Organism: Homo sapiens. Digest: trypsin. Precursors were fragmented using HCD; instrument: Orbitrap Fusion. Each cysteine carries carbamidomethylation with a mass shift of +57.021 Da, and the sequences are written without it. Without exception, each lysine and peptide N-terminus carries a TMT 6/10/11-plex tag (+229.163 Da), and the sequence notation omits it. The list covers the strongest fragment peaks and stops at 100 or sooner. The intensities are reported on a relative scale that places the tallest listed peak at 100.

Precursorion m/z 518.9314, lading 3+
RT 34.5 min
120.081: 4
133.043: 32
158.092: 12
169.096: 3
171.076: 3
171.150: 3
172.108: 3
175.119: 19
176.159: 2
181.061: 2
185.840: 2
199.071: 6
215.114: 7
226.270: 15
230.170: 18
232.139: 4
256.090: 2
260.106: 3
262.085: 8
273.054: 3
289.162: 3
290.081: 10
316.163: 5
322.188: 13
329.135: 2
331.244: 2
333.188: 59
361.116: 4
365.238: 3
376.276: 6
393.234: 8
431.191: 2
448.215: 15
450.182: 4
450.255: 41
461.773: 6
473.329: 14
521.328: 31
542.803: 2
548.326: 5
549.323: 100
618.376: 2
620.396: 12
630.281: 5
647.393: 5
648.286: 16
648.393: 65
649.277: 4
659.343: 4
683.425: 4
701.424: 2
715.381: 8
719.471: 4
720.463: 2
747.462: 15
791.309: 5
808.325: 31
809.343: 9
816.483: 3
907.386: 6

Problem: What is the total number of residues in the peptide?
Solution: A total of 12 residues.

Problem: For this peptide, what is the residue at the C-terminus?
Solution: Arginine, written R.

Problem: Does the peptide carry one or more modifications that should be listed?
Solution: No, none.

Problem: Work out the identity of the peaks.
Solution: 175.119 (y1 +R) | 232.139 (y2 +G) | 333.188 (y3 +T) | 448.215 (y4 +D) | 808.325 (y7 +CEA) | 907.386 (y8 +V) | 393.234 (b1 +Y) | 450.255 (b2 +G) | 549.323 (b3 +V) | 648.393 (b4 +V) | 747.462 (b5 +V) | 158.092 (y1-NH3) | 215.114 (y2-NH3) | 316.163 (y3-NH3) | 431.191 (y4-NH3) | 630.281 (y6-H2O) | 365.238 (a1) | 521.328 (a3) | 620.396 (a4) | 260.106 (internal VC) | 262.085 (internal CE-CO) | 290.081 (internal CE) | 361.116 (internal CEA) | 133.043 (immonium C(cam)) | 230.170 (cleaved tag)

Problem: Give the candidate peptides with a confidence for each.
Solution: YGVVVCEADTGR 99%

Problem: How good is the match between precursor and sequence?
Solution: The theoretical value, m/z 518.9310, yields a relative error of +0.8 ppm.